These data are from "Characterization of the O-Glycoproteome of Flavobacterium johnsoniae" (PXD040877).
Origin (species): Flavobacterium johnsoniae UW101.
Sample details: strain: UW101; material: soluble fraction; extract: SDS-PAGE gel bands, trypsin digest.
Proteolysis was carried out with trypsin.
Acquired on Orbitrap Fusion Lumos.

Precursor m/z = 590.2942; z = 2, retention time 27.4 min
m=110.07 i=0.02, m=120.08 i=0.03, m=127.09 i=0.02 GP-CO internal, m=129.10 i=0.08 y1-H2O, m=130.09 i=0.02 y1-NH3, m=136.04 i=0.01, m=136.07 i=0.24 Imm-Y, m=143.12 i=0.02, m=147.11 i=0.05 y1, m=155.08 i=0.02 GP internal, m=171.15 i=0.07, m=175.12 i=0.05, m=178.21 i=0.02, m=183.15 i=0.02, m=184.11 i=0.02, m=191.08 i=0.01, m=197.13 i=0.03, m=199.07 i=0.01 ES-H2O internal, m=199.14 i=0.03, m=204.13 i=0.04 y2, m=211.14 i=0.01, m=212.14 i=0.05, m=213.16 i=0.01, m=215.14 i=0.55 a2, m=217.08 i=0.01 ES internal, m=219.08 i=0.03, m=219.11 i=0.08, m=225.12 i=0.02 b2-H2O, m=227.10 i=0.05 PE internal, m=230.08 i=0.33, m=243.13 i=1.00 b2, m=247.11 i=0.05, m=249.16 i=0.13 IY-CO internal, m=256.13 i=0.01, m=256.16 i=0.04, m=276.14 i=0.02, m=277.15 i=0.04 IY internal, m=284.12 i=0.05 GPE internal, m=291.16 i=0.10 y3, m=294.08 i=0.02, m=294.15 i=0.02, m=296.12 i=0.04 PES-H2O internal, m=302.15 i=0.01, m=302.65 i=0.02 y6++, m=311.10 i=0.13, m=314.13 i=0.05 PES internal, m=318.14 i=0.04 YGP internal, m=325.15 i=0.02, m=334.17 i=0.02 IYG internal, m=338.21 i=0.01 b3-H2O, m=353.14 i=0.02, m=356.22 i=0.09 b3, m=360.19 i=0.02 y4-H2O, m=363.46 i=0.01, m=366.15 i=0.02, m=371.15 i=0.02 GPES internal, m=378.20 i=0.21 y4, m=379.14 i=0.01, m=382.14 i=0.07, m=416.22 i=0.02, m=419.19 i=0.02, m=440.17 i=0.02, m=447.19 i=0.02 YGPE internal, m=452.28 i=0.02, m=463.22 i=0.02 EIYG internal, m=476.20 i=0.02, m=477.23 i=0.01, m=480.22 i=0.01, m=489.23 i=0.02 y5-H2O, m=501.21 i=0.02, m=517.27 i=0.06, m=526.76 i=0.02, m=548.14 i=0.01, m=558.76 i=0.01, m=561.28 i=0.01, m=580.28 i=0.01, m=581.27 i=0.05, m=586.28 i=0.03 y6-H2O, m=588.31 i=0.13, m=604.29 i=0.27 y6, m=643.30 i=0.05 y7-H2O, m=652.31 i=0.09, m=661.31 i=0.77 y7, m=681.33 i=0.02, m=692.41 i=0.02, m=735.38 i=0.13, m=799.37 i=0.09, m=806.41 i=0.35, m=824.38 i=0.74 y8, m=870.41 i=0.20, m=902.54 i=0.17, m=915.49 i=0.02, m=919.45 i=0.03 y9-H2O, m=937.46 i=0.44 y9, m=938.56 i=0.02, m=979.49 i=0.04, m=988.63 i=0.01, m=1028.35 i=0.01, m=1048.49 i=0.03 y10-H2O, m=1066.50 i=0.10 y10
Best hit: IEIYGPESSGK
Confidence: secure, 99%
Modifications: none
Formula: C52H82N12O19
Precursor mass error: -6.8 ppm
Backbone bonds with an ion: 9 of 10
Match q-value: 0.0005
Organism: Flavobacterium johnsoniae
Termini: one end was not made by the enzyme
Order not shown by the fragments: P6-E7